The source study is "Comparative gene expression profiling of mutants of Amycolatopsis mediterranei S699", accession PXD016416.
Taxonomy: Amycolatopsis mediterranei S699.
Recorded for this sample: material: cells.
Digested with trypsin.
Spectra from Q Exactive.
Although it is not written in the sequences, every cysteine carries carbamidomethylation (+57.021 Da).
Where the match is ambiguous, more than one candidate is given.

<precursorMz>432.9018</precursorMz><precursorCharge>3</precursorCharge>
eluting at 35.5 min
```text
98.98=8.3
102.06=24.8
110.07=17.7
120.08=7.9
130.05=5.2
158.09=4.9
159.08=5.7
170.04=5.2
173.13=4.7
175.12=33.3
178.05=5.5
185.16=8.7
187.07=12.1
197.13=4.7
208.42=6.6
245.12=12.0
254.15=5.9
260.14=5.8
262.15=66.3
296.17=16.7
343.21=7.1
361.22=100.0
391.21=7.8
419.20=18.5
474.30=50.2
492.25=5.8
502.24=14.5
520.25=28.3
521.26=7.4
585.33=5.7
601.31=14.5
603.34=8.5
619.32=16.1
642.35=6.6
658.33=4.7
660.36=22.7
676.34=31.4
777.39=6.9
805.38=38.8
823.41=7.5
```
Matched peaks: 175.12 is y1 +R, 262.15 is y2 +S, 361.22 is y3 +V, 474.30 is y4 +L, 603.34 is y5 +E, 660.36 is y6 +G, 187.07 is b2 +EG, 158.09 is y1-NH3, 245.12 is y2-NH3, 343.21 is y3-H2O, 585.33 is y5-H2O, 642.35 is y6-H2O, 419.20 is b4-H2O, 520.25 is b5-H2O, 619.32 is b6-H2O, 676.34 is b7-H2O, 805.38 is b8-H2O, 102.06 is a1, 159.08 is a2, 110.07 is imm(H)
Best candidate: EGIHTVGELVSR [99%]
Modified residues: none
Chemical formula: C55H93N17O19
Calculated monoisotopic mass: 1295.6834 Da
Matched intensity: 77%
Bond coverage: 7 of 11
Protein match: DNA-directed RNA polymerase subunit alpha (rpoA, A0A9R0NRB7)
Organism: Amycolatopsis mediterranei
Measured neutral mass: 1295.684 Da
Residues whose order the peaks leave open: E1-G2, I3-V6